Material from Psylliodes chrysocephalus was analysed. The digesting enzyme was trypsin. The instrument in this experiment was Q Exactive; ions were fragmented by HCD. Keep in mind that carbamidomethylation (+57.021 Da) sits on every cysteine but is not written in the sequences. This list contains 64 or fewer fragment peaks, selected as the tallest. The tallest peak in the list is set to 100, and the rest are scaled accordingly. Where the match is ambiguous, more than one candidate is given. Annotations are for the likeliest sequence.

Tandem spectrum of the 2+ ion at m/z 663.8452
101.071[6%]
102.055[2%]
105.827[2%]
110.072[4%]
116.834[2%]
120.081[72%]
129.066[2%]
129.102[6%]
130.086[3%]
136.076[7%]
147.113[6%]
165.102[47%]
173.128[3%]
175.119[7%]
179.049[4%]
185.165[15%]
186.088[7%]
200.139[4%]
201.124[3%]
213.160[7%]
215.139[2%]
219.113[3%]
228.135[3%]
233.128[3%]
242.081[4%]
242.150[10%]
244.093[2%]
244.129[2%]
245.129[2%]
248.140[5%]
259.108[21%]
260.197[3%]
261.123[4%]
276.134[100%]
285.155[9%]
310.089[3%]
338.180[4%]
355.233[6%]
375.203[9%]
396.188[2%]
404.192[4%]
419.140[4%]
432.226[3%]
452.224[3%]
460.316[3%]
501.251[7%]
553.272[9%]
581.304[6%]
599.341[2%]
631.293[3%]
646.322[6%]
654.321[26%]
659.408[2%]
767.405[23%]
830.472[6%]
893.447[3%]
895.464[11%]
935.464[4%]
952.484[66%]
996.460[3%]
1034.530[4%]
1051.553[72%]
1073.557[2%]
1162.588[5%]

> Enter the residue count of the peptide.
11 residues long.

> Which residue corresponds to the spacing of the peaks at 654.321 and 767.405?
The distance between the peaks is 113.084, which fits the residue mass of leucine or isoleucine (L/I), 113.084.

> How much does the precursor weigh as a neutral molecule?
Taking the proton mass 1.00728 off the m/z and then multiplying by 2 gives 1325.676 Da.

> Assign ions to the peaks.
m/z 175.119: y1
m/z 338.180: y2
m/z 452.224: y3
m/z 553.272: y4
m/z 654.321: y5
m/z 767.405: y6
m/z 895.464: y7
m/z 952.484: y8
m/z 1051.553: y9
m/z 276.134: b2
m/z 375.203: b3
m/z 432.226: b4
m/z 935.464: y8-NH3
m/z 1034.530: y9-NH3
m/z 1162.588: y10-NH3
m/z 581.304: y10-H2O++
m/z 259.108: b2-NH3
m/z 248.140: a2
m/z 186.088: internal GQ
m/z 200.139: internal QV-CO
m/z 215.139: internal LT
m/z 228.135: internal QV
m/z 242.150: internal QL
m/z 285.155: internal QVG
m/z 101.071: imm. Q
m/z 120.081: imm. F
m/z 136.076: imm. Y

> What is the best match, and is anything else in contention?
{"FQVGQLTTNYR": "99%"}

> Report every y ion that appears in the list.
y1, y2, y3, y4, y5, y6, y7, y8 and y9.

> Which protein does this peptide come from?
Uncharacterized protein (PSYICH_LOCUS6138, A0A9P0CTA2), residues 139 to 149.

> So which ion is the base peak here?
The ion b2 accounts for m/z 276.134: the first 2 residues (FQ), charge 1+.